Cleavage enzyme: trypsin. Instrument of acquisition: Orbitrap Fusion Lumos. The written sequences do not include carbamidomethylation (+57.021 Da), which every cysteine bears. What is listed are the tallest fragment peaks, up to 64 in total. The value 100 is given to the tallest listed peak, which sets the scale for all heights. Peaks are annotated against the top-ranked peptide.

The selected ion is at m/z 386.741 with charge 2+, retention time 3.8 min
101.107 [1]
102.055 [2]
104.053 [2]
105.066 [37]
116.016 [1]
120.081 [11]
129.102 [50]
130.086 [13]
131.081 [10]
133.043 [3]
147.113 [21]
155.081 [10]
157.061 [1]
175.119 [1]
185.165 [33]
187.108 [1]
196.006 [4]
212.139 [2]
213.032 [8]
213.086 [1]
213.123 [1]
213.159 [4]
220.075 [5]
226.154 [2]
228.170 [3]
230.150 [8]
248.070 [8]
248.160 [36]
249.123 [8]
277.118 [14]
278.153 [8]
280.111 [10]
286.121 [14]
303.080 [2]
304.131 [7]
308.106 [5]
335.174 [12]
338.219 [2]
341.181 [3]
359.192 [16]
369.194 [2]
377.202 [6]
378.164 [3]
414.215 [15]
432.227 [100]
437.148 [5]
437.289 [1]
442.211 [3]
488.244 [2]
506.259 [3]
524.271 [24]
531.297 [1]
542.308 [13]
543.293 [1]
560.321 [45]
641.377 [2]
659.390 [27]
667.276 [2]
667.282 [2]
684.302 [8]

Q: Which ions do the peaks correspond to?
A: 147.113 [y1], 278.153 [y2], 335.174 [y3], 432.227 [y4], 560.321 [y5], 659.390 [y6], 213.159 [b2], 129.102 [y1-H2O], 130.086 [y1-NH3], 414.215 [y4-H2O], 543.293 [y5-NH3], 185.165 [a2], 155.081 [int PG], 226.154 [int KP], 228.170 [int VK], 286.121 [int PGM], 101.107 [K immonium], 104.053 [M immonium]

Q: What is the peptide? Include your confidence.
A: IVKPGMK
Confidence: 0.99

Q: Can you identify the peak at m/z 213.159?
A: What appears at m/z 213.159 is b2, namely the first 2 residues (IV), charge 1+.

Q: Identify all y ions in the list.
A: y1, y2, y3, y4, y5 and y6.